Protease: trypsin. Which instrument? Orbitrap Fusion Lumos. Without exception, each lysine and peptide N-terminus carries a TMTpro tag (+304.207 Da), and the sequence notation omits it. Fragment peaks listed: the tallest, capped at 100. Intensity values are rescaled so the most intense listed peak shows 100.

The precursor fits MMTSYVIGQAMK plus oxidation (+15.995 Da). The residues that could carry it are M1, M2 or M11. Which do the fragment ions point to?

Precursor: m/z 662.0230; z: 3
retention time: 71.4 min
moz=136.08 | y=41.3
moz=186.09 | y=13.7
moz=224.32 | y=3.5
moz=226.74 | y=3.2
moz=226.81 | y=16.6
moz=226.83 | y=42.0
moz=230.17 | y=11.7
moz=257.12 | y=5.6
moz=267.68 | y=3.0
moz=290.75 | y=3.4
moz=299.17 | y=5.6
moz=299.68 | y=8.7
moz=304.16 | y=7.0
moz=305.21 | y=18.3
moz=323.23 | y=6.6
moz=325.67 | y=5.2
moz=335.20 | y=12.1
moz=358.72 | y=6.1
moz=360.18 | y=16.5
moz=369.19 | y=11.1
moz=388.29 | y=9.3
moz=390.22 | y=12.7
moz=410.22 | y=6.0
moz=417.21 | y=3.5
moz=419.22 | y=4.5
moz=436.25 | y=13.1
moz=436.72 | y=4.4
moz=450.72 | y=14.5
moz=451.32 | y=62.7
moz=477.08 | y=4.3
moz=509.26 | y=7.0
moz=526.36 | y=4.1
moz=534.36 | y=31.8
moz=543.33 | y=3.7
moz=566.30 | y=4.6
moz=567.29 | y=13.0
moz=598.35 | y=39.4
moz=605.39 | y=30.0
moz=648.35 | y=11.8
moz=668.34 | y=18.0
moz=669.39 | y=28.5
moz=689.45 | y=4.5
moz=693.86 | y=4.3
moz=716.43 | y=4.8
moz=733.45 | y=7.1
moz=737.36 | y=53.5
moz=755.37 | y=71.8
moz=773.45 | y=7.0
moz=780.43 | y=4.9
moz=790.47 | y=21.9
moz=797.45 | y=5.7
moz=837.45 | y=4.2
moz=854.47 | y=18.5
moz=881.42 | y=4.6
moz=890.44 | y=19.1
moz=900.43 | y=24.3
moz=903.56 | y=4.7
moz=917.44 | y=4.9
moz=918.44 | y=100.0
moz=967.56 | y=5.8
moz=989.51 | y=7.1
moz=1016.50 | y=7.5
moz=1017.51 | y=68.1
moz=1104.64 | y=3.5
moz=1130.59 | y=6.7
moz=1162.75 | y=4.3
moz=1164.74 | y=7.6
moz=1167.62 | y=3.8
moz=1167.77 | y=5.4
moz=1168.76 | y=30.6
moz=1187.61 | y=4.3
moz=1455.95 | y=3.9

Checked against b(4) at 755.37, b(5) at 918.44 and b(6) at 1017.51: M11 fits, no fit for M2. It is M11, and not M1, that fits b(4) at 755.37, b(5) at 918.44 and b(6) at 1017.51. The modification resides on M11; written in full, MMTSYVIGQAM(+15.99)K.

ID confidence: 0.99
Assigned peaks: b(5) = 918.44 | b(4) = 755.37 | b(6) = 1017.51 | y(1) = 451.32 | b(4)-H2O = 737.36 | imm Y = 136.08 | y(2) = 598.35 | y(2)-CH4SO = 534.36 | y(3)-CH4SO = 605.39 | y(3) = 669.39 | b(5)-H2O = 900.43 | y(5)-CH4SO = 790.47 | y(5) = 854.47 | tag ion = 305.21 | b(3) = 668.34 | internal GQ = 186.09 | b(1) = 436.25 | b(2) = 567.29 | y(3)^2 = 335.20 | y(2)^2 = 299.68 | a(6) = 989.51 | y(4)-CH4SO = 733.45 | b(7) = 1130.59 | y(6) = 967.56 | y(4) = 797.45 | internal IGQ = 299.17 | internal GQA = 257.12 | y(4)-NH3 = 780.43 | y(6)-CH4SO = 903.56 | y(5)-NH3^2 = 419.22 | b(8) = 1187.61 | y(5)-NH3 = 837.45 | y(2)-CH4SO^2 = 267.68